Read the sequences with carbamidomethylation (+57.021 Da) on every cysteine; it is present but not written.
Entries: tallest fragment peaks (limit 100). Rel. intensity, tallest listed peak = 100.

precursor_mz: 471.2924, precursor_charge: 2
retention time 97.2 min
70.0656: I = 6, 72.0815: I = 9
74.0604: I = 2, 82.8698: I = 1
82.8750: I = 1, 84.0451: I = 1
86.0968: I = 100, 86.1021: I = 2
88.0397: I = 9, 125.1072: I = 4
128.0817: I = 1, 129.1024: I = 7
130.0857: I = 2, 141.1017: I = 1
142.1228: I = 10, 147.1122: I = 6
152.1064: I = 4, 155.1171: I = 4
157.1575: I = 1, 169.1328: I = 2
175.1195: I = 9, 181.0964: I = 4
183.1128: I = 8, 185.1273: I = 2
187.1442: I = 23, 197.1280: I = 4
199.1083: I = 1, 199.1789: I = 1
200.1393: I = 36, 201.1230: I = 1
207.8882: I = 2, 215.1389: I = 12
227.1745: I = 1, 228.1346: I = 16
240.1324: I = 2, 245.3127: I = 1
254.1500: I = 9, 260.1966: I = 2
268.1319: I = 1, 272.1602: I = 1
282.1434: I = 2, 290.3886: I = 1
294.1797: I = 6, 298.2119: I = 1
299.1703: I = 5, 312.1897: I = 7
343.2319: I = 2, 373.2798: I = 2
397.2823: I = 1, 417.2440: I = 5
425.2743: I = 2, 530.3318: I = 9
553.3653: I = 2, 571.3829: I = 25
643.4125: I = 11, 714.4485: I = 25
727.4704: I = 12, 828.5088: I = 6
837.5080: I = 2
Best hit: NLALIIER [95%]
PTMs: none
Chemical formula: C42H76N12O12
Theoretical neutral mass: 940.5706 Da
Matched intensity: 51%
Cleavages seen: 5 of 7
Annotated peaks: 84.0451 Imm-E-H2O, 86.0968 Imm-L/I, 175.1195 y1, 185.1273 LA internal, 199.1789 LI-CO internal, 200.1393 a2, 227.1745 LI internal, 228.1346 b2, 282.1434 b3-NH3, 298.2119 LAL internal, 299.1703 b3, 417.2440 y3, 530.3318 y4, 643.4125 y5, 714.4485 y6
Likely also present: LTGVPTLLK [z=2] - 147.1122 y1, 215.1389 b2, 260.1966 y2, 272.1602 b3, 373.2798 y3, 571.3829 y5, 727.4704 y7

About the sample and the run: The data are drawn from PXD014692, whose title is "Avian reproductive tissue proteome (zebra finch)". The sample comes from Taeniopygia guttata. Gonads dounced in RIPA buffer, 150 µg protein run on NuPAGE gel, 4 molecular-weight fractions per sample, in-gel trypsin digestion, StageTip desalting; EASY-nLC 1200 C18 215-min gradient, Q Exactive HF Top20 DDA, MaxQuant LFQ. Sample conditions: run type: fraction series; extract: RIPA buffer protein extract, SDS-PAGE in-gel tryptic digest. Proteolytic enzyme: trypsin. Ions fragmented via HCD.